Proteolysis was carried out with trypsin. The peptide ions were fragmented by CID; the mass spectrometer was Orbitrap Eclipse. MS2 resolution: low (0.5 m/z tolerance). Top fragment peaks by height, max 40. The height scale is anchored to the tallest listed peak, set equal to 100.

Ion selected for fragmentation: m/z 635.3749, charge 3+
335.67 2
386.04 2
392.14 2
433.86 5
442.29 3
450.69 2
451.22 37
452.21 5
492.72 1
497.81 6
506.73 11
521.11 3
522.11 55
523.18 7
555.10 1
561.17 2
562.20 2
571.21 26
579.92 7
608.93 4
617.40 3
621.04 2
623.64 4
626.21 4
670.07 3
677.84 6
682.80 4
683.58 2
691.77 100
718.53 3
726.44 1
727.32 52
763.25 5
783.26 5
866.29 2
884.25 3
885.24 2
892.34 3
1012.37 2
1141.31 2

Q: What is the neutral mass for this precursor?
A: The m/z less the proton mass (1.00728), all multiplied by 3, is 1903.103 Da.

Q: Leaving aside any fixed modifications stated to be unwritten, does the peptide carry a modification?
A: Yes, it has a TMTpro tag on the N-terminus and a TMTpro tag on K11.

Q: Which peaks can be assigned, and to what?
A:
451.22: y1
522.11: y2
763.25: y4
892.34: y5
670.07: b3
783.26: b4
884.25: b5
1012.37: b6
506.73: b6²⁺
571.21: b7²⁺
691.77: b9²⁺
727.32: b10²⁺
562.20: b7-H2O²⁺
626.21: b8-H2O²⁺
682.80: b9-H2O²⁺
452.21: y1 13C
523.18: y2 13C

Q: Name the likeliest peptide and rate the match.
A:
1) (+304.21)-HLDLTQEQLAK(+304.21) (99%)